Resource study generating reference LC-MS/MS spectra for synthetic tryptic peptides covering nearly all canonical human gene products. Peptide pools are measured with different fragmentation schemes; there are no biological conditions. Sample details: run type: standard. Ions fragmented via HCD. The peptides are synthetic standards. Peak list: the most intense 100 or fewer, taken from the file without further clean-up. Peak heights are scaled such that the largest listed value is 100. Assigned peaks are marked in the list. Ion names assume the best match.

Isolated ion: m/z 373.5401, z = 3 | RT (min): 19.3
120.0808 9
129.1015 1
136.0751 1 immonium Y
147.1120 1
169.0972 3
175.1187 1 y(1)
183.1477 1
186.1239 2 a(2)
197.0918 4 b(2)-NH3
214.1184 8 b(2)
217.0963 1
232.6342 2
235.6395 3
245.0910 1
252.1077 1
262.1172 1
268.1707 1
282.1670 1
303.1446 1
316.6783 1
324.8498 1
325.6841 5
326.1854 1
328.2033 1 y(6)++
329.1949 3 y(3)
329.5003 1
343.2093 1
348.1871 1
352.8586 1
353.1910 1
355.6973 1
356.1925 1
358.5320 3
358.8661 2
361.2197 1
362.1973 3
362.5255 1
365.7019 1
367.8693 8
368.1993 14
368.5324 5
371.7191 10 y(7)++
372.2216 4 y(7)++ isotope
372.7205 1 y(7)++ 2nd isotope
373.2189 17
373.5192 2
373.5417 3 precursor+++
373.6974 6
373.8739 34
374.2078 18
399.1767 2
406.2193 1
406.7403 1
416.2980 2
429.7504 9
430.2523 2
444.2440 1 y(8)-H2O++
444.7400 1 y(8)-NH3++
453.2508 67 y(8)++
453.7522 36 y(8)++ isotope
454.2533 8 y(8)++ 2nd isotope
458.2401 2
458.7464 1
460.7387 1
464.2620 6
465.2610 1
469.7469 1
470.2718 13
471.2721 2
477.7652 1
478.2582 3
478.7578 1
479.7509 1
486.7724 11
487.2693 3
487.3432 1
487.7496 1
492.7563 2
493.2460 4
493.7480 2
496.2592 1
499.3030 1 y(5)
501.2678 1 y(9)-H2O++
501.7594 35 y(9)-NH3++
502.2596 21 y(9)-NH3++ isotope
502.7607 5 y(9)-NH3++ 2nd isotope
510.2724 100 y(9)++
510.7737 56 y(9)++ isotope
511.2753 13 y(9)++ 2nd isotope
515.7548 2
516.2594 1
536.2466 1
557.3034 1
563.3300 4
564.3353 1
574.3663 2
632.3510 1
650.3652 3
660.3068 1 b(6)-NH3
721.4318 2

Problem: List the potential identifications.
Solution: VNYSRGLGPR, probability 0.99

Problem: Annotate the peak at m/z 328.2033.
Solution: The identity of the m/z 328.2033 peak is y(6)++: the last 6 residues (RGLGPR), charge 2+.

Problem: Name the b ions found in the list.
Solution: b2.

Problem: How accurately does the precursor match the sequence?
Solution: Theoretical m/z 373.5404; mass error -0.7 ppm.

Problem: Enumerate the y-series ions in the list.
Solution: y1, y3, y5, y6, y7, y8 and y9.